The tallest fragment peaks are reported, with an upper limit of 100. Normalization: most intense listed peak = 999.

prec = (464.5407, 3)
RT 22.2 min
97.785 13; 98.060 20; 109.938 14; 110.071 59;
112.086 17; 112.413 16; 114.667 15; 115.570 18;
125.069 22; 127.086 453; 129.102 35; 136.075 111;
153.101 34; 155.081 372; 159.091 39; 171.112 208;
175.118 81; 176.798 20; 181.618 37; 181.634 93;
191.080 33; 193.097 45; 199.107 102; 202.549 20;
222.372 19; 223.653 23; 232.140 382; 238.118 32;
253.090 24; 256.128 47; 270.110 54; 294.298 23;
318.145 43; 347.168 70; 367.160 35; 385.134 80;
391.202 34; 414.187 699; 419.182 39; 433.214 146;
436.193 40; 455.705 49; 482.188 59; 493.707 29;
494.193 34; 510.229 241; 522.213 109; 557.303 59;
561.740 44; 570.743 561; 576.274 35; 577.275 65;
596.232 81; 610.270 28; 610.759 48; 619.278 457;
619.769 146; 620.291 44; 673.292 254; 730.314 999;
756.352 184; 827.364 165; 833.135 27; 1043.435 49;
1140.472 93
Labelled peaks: 175.118 [y1 +R]; 433.214 [y4 +GSN]; 756.352 [y6 +HW]; 436.193 [y7++ +D]; 493.707 [y8++ +D]; 1043.435 [y9 +G]; 522.213 [y9++]; 1140.472 [y10 +P]; 570.743 [y10++]; 619.278 [y11++ +P]; 155.081 [b2 +GP]; 561.740 [y10-H2O++]; 610.270 [y11-H2O++]; 610.759 [y11-NH3++]; 127.086 [a2]; 270.110 [int(PGD)]; 367.160 [int(PPGD)]; 385.134 [int(PGDD)]; 482.188 [int(PPGDD)]; 110.071 [immonium H]; 112.086 [immonium R-NH3]; 159.091 [immonium W]
Possible peptides:
  GPPPGDDHWGSNR (prob. 99%)
Modifications: none | Backbone bonds with an ion: 8 of 12 | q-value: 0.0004 | Measured neutral mass: 1390.600 Da | Residues whose order the peaks leave open: G1-P2, H8-W9, G10-N12

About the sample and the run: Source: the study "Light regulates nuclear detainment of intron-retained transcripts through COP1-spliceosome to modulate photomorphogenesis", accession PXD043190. The analysed material came from Arabidopsis thaliana. Sample details: genotype: DCS1 overexpression (YFP tag); treatment: immunoprecipitation bait DCS1 (YFP tag). Cleavage enzyme: trypsin. Which instrument and fragmentation? Orbitrap Fusion and HCD.